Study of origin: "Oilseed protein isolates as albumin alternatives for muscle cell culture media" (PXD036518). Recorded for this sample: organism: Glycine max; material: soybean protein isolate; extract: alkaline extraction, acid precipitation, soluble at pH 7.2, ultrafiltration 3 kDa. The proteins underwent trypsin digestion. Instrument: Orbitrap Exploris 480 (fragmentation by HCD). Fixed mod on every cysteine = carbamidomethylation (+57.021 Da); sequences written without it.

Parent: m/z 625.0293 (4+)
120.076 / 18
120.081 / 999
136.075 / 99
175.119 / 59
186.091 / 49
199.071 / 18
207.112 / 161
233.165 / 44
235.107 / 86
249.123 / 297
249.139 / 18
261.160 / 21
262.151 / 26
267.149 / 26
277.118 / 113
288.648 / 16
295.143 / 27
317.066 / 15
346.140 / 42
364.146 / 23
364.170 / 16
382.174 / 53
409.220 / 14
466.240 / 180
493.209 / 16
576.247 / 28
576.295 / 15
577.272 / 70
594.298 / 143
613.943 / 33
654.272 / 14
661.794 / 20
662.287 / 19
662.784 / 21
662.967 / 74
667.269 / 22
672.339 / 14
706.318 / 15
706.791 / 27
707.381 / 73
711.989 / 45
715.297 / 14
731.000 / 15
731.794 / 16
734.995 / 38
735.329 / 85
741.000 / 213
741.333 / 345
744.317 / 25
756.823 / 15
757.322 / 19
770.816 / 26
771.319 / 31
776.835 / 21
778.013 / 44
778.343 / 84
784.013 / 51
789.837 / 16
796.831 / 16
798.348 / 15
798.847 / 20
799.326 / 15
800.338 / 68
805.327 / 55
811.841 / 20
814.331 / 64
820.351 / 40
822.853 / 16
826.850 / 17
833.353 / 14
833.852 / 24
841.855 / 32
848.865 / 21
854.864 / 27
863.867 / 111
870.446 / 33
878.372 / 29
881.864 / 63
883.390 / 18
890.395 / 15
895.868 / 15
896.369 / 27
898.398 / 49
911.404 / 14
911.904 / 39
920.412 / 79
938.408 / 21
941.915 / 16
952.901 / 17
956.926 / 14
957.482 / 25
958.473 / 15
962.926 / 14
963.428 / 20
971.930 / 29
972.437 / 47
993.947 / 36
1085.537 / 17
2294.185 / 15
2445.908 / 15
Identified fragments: F immonium (120.08), Y immonium (136.08), y1 (175.12), int SF-CO (207.11), int FL-CO (233.17), int SF (235.11), a2 (249.12), int FL (261.16), y2 (262.15), int FF-CO (267.15), b2 (277.12), y5-H2O++ (288.65), int FF (295.14), b3-H2O (346.14), b3 (364.15), int SFF (382.17), y3 (409.22), y4 (466.24), b4-H2O (493.21), y5-H2O (576.30), y5-NH3 (577.27), y5 (594.30), y6 (707.38), y13++ (776.84), y14-NH3++ (811.84), y14++ (820.35), y15-H2O++ (854.86), y15++ (863.87), y7 (870.45), y16-H2O++ (911.40), y16-NH3++ (911.90), y16++ (920.41), y8 (957.48), y17++ (993.95), y9 (1085.54)
Leading candidate: FESFFLSSTEAQQSYLQGFSR, carrying a calcium ion in place of two protons (+37.947 Da) at an undetermined site [strong, 90%]
Measured neutral mass: 2496.088 Da